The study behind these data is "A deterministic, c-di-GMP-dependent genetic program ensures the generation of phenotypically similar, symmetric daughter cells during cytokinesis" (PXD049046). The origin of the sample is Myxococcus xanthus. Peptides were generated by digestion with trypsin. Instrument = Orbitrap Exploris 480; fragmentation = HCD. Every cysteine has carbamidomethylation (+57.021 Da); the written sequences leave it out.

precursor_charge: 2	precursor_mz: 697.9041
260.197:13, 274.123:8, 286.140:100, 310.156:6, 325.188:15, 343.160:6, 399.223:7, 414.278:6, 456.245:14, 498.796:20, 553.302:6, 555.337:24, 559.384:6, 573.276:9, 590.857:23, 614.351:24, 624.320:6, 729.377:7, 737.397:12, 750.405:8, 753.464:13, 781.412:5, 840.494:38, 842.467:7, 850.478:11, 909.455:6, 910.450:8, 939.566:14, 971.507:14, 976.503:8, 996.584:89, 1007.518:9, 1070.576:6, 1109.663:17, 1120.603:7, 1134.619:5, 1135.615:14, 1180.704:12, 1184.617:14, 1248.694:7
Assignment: DVAIGVSGHSVIIK (99%)
Calculated mass: 1393.7929 Da
Share of listed intensity explained: 66%
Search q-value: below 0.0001
Measured neutral mass: 1393.794 Da
Order not fixed by the main ion series: D1-V2, G8-H9, S10-I12
Peaks accounted for:
y2: 260.197
b3: 286.140
b4: 399.223
b5: 456.245
y10++: 498.796
y11++: 555.337
y5: 559.384
y12++: 590.857
y7: 753.464
y8: 840.494
y9: 939.566
y10: 996.584
y11: 1109.663
b12: 1135.615
y12: 1180.704
b13: 1248.694